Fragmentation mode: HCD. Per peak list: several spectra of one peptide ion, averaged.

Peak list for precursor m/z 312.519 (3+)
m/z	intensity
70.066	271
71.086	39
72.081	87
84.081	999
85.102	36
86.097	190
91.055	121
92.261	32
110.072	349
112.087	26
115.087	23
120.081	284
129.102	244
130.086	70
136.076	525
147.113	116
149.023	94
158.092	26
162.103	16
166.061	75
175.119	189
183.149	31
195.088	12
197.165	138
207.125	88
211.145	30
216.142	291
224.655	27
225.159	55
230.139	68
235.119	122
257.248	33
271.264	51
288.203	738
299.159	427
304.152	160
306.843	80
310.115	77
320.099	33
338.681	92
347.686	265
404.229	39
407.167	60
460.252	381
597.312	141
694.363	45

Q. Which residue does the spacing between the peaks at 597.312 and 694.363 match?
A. Taking the difference yields 97.051, in agreement with proline (P), residue mass 97.053.

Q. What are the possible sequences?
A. KIPHGDIR
How sure: firm

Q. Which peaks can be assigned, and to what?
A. 70.066 = P immonium, 84.081 = K-NH3 immonium, 86.097 = L/I immonium, 110.072 = H immonium, 112.087 = R-NH3 immonium, 158.092 = y1-NH3, 175.119 = y1, 183.149 = IP-CO internal, 195.088 = HG internal, 207.125 = PH-CO internal, 211.145 = IP internal, 225.159 = b2-NH3, 230.139 = b4-NH3 2+, 235.119 = PH internal, 288.203 = y2, 299.159 = y5 2+, 306.843 = parent-NH3 3+, 310.115 = HGD internal, 338.681 = y6-H2O 2+, 347.686 = y6 2+, 404.229 = y7 2+, 407.167 = PHGD internal, 460.252 = y4, 597.312 = y5, 694.363 = y6